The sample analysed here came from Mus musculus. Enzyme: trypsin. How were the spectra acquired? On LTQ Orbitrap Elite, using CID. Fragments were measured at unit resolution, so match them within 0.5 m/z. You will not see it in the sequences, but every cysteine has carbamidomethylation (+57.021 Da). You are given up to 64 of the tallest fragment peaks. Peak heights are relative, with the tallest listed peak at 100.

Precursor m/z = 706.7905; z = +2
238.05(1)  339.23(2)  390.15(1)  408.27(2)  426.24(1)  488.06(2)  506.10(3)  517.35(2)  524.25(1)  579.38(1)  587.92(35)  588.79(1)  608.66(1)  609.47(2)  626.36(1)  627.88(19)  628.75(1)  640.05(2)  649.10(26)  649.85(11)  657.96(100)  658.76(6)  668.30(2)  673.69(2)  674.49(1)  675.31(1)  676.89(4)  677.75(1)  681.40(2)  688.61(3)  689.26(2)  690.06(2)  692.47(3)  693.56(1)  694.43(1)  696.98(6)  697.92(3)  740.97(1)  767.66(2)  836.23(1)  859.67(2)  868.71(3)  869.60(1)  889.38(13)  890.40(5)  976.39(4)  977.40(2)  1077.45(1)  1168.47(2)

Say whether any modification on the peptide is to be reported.
Yes. The peptide carries the following: phosphorylation on S1.

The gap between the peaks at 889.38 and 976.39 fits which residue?
Difference 87.01, in line with serine (S) (residue mass 87.03).

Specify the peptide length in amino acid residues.
The peptide has 12 residues.

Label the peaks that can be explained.
889.38 [y7], 976.39 [y8], 587.92 [y10++], 238.05 [b3-H3PO4], 339.23 [b4-H3PO4], 426.24 [b5-H3PO4], 506.10 [b5-H2O], 1168.47 [b11-H3PO4], 657.96 [parent-H3PO4++], 890.40 [y7 isotope], 977.40 [y8 isotope]

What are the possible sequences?
S(ph)APTSPCDQELK (90%)